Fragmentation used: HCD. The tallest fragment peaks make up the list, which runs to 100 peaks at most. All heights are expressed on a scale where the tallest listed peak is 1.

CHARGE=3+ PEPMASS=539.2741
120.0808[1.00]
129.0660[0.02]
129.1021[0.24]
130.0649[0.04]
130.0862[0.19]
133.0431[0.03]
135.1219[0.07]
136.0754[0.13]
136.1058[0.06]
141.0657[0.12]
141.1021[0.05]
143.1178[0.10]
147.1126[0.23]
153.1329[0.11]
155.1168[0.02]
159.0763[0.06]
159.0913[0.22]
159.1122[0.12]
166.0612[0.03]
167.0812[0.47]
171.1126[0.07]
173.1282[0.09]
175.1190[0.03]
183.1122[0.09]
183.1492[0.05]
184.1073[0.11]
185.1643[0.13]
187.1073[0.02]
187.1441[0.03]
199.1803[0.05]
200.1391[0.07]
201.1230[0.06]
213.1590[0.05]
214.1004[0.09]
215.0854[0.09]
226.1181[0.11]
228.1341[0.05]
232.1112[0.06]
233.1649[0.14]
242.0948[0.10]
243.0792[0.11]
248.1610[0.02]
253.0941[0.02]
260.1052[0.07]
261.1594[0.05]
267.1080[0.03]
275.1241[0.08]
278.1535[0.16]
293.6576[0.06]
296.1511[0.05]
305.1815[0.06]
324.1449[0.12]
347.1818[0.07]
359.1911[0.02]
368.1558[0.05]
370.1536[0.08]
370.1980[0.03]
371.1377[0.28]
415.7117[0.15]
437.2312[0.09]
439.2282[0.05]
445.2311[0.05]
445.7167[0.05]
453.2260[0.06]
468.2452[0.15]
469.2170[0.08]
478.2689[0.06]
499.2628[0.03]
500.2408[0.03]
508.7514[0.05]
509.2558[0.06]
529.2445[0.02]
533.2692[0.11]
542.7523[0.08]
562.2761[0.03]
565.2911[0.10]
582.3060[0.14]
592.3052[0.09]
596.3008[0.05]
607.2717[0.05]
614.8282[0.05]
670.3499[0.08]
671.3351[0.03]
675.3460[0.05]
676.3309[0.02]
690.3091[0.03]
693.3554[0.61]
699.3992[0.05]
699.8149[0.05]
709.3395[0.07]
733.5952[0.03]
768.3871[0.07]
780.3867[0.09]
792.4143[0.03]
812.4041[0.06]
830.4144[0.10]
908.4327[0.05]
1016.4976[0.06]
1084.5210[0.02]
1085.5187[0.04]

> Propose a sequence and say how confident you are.
QMQVLWHPQYGTK
Reliability: almost certain

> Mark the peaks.
129.1021,y(1)-H2O
130.0862,y(1)-NH3
136.0754,Y immonium
147.1126,y(1)
159.0913,W immonium
232.1112,a(2)
242.0948,b(2)-H2O
243.0792,b(2)-NH3
248.1610,y(2)
260.1052,b(2)
305.1815,y(3)
347.1818,y(6)^2
370.1536,b(3)-H2O
371.1377,b(3)-NH3
415.7117,y(7)^2
437.2312,internal LWH
453.2260,b(7)-H2O^2
468.2452,y(4)
469.2170,b(4)-H2O
500.2408,y(8)-NH3^2
508.7514,y(8)^2
509.2558,y(8)^2 13C
533.2692,parent-H2O^3
565.2911,y(9)^2
582.3060,b(5)-H2O
596.3008,y(5)
614.8282,y(10)^2
670.3499,y(11)-NH3^2
675.3460,y(6)-H2O
676.3309,y(6)-NH3
693.3554,y(6)
768.3871,b(6)-H2O
812.4041,y(7)-H2O
830.4144,y(7)
1016.4976,y(8)

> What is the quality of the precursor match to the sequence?
Calc. m/z 539.2732, error +1.7 ppm.

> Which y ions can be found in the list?
y1, y2, y3, y4, y5, y6, y7, y8, y9 and y10.

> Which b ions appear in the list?
b2.